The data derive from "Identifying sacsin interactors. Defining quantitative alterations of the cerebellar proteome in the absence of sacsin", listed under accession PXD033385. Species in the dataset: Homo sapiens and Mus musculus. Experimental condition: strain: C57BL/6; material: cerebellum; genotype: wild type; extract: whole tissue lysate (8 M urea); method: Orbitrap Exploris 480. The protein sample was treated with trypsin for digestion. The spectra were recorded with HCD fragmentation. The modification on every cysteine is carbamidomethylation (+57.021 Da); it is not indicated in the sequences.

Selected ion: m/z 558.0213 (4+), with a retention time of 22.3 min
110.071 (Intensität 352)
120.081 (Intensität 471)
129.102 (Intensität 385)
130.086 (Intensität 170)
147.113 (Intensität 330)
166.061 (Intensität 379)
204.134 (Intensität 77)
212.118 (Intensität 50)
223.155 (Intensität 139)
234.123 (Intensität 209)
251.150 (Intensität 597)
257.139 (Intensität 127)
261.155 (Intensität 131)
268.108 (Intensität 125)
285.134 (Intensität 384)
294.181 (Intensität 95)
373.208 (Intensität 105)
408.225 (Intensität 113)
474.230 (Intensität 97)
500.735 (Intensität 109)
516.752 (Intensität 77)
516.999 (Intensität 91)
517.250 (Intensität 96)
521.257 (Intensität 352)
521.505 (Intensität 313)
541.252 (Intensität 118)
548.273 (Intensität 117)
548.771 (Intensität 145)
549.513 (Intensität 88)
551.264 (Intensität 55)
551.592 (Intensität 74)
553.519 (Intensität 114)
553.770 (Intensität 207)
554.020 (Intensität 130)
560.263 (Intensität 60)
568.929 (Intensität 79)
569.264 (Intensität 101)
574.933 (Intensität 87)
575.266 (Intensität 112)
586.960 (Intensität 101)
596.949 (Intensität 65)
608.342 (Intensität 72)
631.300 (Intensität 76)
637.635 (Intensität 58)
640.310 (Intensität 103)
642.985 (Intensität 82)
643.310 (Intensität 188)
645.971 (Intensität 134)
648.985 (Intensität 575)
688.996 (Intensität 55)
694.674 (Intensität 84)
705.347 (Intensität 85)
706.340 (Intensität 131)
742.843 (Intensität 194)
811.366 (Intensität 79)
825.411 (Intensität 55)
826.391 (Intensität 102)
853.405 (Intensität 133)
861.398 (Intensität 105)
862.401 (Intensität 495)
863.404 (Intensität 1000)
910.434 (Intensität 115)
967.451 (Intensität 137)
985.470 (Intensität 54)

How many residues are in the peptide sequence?
Length: 18 residues.

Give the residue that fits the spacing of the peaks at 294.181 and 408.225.
A difference of 114.044 is observed; it matches asparagine (N), residue mass 114.043.

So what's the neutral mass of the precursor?
2228.056 Da, where the mass equals 4 times (m/z − 1.00728).

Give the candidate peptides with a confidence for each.
FHWGRENQRGSEHTVNFK, 99%

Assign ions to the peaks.
* 110.071 = imm. H
* 120.081 = imm. F
* 129.102 = y1-H2O+
* 130.086 = y1-NH3+
* 147.113 = y1+
* 257.139 = a2+
* 285.134 = b2+
* 294.181 = y2+
* 408.225 = y3+
* 521.257 = y17++++
* 521.505 = y17++++ 13C
* 541.252 = b13+++
* 553.519 = prec-H2O++++
* 553.770 = prec-NH3++++
* 554.020 = prec-NH3++++ 13C
* 574.933 = b14+++
* 575.266 = b14+++ 13C
* 586.960 = y15+++
* 608.342 = y5+
* 645.971 = b16+++
* 648.985 = y16+++
* 694.674 = y17+++
* 742.843 = b12++
* 811.366 = b13++